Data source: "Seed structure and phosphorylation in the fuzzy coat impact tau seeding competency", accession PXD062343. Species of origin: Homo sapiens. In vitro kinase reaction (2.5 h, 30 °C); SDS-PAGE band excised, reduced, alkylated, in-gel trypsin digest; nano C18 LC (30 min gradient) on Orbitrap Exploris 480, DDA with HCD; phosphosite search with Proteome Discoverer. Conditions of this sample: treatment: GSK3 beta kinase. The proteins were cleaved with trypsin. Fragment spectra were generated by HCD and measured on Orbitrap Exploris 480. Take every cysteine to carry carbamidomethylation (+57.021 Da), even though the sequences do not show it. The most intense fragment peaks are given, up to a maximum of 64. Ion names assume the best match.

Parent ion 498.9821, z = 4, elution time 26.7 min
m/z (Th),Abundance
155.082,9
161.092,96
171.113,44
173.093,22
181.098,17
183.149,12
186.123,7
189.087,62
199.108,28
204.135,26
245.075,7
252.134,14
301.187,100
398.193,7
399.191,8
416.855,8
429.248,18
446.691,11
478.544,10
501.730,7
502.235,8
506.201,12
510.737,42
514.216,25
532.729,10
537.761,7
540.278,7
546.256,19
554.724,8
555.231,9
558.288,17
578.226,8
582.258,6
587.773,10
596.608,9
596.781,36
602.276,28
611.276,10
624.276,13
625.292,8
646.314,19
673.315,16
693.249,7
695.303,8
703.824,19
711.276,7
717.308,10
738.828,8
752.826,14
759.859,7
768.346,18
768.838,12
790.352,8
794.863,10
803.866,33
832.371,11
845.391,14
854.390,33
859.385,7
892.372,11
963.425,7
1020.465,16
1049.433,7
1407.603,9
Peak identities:
ion	m/z
y2 +GK	204.14
y3 +P	301.19
y5 +GA	429.25
y6 +E	558.29
y10	1020.47
y10++	510.74
y11++ +A	546.26
y12++ +T	596.78
y13++ +V	646.31
y14++ +D	703.82
y15++ +E	768.35
y16++ +A	803.87
y17++ +T	854.39
b2 +ST	189.09
y2-H2O	186.12
y6-H2O	540.28
y7-H2O	693.25
y10-H2O++	501.73
y12-H2O++	587.77
y16-H2O++	794.86
y17-H2O++	845.39
a2	161.09
internal PG	155.08
internal TP-CO	171.11
internal TA	173.09
internal TP-H2O	181.10
internal TP	199.11
internal ED	245.08
internal PTAED	514.22
Interpretation: STPTAEDVTAPLVDEGAPGK and a calcium ion in place of two protons (+37.947 Da), position not fixed by the fragments (confidence 0.90)
Protein's organism: Homo sapiens
Measured neutral mass: 1991.899 Da